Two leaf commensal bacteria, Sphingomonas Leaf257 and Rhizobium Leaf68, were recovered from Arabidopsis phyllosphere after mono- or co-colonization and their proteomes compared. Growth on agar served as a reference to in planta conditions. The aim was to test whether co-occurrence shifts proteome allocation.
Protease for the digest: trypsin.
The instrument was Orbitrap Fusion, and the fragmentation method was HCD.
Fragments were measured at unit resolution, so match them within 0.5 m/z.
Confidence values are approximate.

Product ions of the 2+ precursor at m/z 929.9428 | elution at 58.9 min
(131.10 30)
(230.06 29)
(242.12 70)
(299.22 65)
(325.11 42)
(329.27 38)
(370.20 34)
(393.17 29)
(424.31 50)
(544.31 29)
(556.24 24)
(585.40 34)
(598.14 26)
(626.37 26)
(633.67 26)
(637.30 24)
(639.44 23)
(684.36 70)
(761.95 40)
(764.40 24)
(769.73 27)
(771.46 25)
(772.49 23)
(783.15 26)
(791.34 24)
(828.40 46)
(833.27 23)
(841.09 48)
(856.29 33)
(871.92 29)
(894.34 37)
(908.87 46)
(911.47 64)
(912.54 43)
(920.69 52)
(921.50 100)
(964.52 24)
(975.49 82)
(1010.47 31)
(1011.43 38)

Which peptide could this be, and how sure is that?
1. IQGVGDTNVFGSQYAM(ox)R (prob. 0.99)

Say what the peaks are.
242.12 b2+
299.22 b3+
393.17 y3+
556.24 y4+
684.36 y5+
771.46 y6+
828.40 y7+
920.69 parent-H2O++
975.49 y8+

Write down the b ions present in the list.
b2 and b3.

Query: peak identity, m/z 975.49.
The peak at m/z 975.49 belongs to y8+, i.e. the last 8 residues (FGSQYAMR), charge 1+.

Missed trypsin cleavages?
Count: 0.

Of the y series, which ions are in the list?
y3, y4, y5, y6, y7 and y8.